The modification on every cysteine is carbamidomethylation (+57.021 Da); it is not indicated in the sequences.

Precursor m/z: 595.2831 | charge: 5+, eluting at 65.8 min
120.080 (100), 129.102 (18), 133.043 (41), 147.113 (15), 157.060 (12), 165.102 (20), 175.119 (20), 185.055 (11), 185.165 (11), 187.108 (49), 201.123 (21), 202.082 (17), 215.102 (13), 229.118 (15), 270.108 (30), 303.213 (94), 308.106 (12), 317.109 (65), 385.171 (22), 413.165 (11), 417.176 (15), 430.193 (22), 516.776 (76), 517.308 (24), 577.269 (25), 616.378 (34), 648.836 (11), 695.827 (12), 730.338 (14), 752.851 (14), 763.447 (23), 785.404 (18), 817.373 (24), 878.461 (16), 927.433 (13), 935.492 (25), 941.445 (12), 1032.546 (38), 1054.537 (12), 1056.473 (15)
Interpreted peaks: {"immonium F": 120.08, "immonium C(cam)": 133.04, "y1": 175.12, "b2-NH3": 185.06, "int. VD-CO": 187.11, "int. DL-CO": 201.12, "b2": 202.08, "int. VD": 215.10, "int. DL": 229.12, "int. PGD": 270.11, "y2": 303.21, "int. FC": 308.11, "b3": 317.11, "b4-NH3": 413.17, "int. PGDF": 417.18, "b4": 430.19, "y9++": 516.78, "y4": 517.31, "y5": 616.38, "y6": 763.45, "y8": 935.49, "y9": 1032.55}
Assignment: SNDLFPVHHLDNNEFCPGDFVVDKR with an M+1 precursor
Posterior probability: 85%
Mods: only the fixed ones
Chemical formula: C131H191N37O41S
Bonds covered: 10 of 24
Species: Homo sapiens
Precursor neutral mass: 2971.379 Da (M+1 peak)

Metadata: Source organism: Homo sapiens. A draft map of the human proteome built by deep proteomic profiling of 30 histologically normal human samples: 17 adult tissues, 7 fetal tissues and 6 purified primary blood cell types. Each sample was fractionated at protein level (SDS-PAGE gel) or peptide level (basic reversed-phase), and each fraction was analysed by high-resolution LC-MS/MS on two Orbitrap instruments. Digest: trypsin. Precursor fragmentation: HCD.